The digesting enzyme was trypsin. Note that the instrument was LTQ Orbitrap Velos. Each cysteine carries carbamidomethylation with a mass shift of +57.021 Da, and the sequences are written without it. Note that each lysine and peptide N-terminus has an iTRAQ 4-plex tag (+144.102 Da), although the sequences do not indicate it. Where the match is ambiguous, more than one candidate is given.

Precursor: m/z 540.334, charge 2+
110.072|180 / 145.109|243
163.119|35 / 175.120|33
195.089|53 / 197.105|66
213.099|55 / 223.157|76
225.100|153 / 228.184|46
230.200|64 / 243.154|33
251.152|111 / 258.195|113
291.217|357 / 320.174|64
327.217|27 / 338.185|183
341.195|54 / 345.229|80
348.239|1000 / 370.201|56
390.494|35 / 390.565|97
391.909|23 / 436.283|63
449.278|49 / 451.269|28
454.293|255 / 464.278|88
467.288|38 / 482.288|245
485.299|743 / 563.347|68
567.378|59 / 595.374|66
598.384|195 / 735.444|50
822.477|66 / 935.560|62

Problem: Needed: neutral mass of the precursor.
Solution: First m/z − 1.00728, then × 2: 1078.653 Da.

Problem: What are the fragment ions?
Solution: y(2) (348.239), y(3) (485.299), y(1) (291.217), a(3) (454.293), b(3) (482.288), y(4) (598.384), internal SHL (338.185), imm(H) (110.072), internal SH (225.100), b(1) (258.195), internal HL (251.152), b(3)-18 (464.278), b(2) (345.229), internal HL-28 (223.157), internal SH-28 (197.105), b(4) (595.374), y(6) (822.477), internal SHL-18 (320.174), a(1) (230.200), a(4) (567.378), internal HG (195.089), y(5) (735.444), y(3)-18 (467.288), b(2)-18 (327.217)

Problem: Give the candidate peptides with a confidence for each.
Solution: LSHLHGK [99%]

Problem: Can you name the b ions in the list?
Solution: b1, b2, b3 and b4.

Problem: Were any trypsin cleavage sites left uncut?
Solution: No site was missed.

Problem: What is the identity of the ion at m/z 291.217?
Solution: The m/z 291.217 peak is y(1), meaning the last residue (K), charge 1+.